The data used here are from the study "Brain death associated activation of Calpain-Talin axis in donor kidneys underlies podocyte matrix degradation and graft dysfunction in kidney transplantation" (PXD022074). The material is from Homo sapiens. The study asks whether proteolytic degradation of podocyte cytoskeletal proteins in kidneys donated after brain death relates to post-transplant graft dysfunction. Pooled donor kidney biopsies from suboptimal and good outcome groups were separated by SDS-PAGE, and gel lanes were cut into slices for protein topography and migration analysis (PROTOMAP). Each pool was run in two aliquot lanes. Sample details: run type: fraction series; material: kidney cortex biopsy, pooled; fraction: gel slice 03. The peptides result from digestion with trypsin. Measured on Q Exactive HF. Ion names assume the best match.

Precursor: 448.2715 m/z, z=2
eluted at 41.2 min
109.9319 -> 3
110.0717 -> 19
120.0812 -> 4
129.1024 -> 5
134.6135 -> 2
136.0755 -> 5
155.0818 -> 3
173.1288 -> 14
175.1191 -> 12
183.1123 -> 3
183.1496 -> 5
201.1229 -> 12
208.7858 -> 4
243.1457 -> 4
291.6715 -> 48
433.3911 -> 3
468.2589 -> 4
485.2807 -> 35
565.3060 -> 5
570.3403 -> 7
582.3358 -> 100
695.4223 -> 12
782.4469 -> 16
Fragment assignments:
- a(2), 173.1288
- y(1), 175.1191
- b(2)-H2O, 183.1123
- b(2), 201.1229
- y(4)²⁺, 243.1457
- y(5)²⁺, 291.6715
- y(4)-NH3, 468.2589
- y(4), 485.2807
- y(5)-NH3, 565.3060
- y(5), 582.3358
- y(6), 695.4223
- y(7), 782.4469
Assignment: LSLPPNVR 99%
PTMs: none
Theoretical neutral mass: 894.5287 Da
Matched intensity: 82%
Backbone bonds with an ion: 5 of 7
Species: Homo sapiens
Neutral mass: 894.528 Da
Residues whose order the peaks leave open: P5-V7